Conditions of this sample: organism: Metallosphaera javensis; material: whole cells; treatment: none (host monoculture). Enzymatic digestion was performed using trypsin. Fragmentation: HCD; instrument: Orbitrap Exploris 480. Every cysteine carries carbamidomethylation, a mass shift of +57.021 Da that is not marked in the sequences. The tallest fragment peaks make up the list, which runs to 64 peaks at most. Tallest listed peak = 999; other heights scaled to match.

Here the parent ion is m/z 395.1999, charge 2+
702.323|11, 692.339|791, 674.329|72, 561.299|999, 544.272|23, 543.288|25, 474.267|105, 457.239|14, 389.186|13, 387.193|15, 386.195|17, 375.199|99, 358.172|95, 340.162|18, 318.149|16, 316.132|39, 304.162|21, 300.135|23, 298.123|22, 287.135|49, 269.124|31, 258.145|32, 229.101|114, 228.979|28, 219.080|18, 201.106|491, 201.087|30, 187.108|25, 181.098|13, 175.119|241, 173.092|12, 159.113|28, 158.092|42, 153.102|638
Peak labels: 158.092 y1-NH3; 159.113 internal SV-CO; 173.092 internal AE-CO; 175.119 y1; 187.108 internal SV; 201.087 internal AE; 201.106 a2; 219.080 internal MS; 229.101 b2; 258.145 internal SVA; 287.135 y2-NH3; 298.123 b3-H2O; 300.135 internal MSV-H2O; 304.162 y2; 316.132 b3; 318.149 internal MSV; 358.172 y3-NH3; 375.199 y3; 386.195 prec-H2O^2; 389.186 internal MSVA; 457.239 y4-NH3; 474.267 y4; 543.288 y5-H2O; 544.272 y5-NH3; 561.299 y5; 674.329 y6-H2O; 692.339 y6
Plausible peptides:
  PMSVAER 99%
PTMs: none
Molecular formula: C32H56N10O11S
Calculated mass: 788.3851 Da
Precursor error: +0.2 ppm
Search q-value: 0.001
Precursor neutral mass: 788.385 Da
Peptide ends: one end was not made by the enzyme
Order taken from the database: none